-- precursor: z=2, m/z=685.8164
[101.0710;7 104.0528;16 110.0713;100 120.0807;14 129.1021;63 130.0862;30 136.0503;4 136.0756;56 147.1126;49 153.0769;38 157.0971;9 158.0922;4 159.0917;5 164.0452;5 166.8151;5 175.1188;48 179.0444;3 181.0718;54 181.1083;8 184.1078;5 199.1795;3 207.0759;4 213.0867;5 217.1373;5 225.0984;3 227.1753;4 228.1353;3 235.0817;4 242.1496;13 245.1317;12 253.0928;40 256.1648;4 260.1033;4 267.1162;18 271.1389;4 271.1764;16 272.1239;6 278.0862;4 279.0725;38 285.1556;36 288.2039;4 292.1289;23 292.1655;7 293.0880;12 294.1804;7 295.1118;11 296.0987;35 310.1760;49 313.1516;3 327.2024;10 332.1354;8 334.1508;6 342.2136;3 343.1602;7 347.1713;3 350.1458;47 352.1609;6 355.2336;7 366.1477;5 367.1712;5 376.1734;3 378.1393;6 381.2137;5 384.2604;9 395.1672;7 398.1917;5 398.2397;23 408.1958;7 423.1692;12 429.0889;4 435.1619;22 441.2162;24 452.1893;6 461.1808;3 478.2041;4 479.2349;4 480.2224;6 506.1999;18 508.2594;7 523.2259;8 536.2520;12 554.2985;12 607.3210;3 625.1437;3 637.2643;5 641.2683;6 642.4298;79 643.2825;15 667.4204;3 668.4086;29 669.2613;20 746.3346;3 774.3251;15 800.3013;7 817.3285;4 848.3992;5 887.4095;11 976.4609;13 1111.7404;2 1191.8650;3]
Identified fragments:
m/z 104.0528: immonium M
m/z 110.0713: immonium H
m/z 129.1021: y1-H2O
m/z 130.0862: y1-NH3
m/z 136.0756: immonium Y
m/z 147.1126: y1
m/z 153.0769: a1
m/z 181.0718: b1
m/z 228.1353: int. VGA
m/z 272.1239: int. DVG
m/z 278.0862: b2-H2O
m/z 292.1289: int. GAY
m/z 292.1655: y2-H2O
m/z 296.0987: b2
m/z 310.1760: y2
m/z 343.1602: int. DVGA
m/z 366.1477: int. AYM
m/z 367.1712: a3
m/z 376.1734: int. MLM
m/z 395.1672: b3
m/z 408.1958: int. YML
m/z 423.1692: int. GAYM
m/z 441.2162: y3
m/z 452.1893: b4
m/z 479.2349: int. AYML
m/z 480.2224: y8-NH3++
m/z 523.2259: b5
m/z 554.2985: y4
m/z 817.3285: b7
m/z 848.3992: y6
m/z 976.4609: y8
Proposed peptide: (carb)-HDVGAYMLMYK
Confidence in the match: confident, 99%
Could also be: -
Mods: carbamylation on the N-terminus
Chemical formula: C61H91N15O17S2
Mass error: +1.7 ppm
Share of listed intensity explained: 46%
Observed mass: 1369.618 Da
Residues the ladder does not order: Y6-M7

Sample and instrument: Material from Homo sapiens was analysed. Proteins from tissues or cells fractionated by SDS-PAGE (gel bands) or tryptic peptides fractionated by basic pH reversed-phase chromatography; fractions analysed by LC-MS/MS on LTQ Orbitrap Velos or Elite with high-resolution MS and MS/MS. Recorded for this sample: clinical group: histologically normal; time: adult; material: CD4+ T cells; extract: basic reversed-phase peptide fractionation; method: basic reversed-phase fractionation, LTQ Orbitrap Velos; fraction: 21. Digestion of the proteins employed trypsin. Spectra were acquired by HCD fragmentation.